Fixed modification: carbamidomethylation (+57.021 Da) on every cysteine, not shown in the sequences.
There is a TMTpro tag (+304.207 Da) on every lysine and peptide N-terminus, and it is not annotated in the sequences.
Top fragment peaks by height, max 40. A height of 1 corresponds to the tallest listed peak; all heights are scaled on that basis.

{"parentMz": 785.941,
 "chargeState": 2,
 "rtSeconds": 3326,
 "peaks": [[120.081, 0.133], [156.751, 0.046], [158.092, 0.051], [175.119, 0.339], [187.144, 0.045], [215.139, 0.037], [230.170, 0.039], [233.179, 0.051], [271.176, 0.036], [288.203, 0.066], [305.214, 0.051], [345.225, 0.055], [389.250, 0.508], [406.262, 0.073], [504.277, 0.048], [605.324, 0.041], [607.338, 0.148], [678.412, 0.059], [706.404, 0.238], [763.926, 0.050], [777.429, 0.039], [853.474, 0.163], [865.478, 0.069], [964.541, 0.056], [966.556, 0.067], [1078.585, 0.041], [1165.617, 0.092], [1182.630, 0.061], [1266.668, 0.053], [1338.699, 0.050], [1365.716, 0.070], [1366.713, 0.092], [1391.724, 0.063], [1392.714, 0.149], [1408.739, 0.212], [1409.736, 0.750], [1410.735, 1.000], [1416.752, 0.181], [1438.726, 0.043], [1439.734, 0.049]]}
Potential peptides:
- TSNVFLTDTIR	99%
Molecular formula: C63[13C]7H116N16[15N]2O22 | Theoretical neutral mass: 1569.8687 Da | Explained intensity: 45% | From protein: TBC1 domain family member 8 (TBC1D8, O95759) | Protein positions: 211-221 | Taxon: Homo sapiens | Residues the ladder does not order: none
What each peak is:
175.119,y(1)
288.203,y(2)
389.250,y(3)
504.277,y(4)
605.324,y(5)
865.478,y(7)
964.541,y(8)
1078.585,y(9)
1165.617,y(10)
406.262,b(1)
607.338,b(3)
706.404,b(4)
853.474,b(5)
966.556,b(6)
1182.630,b(8)
158.092,y(1)-NH3
271.176,y(2)-NH3
678.412,a(4)
777.429,prec-NH3++
187.144,internal-LT-CO
215.139,internal-LT
120.081,imm. F
305.214,tag ion

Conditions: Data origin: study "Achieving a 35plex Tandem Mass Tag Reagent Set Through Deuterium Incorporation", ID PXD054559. The analysed material came from Homo sapiens. The sample: material: cells. Protease for the digest: trypsin. Fragmentation technique: HCD.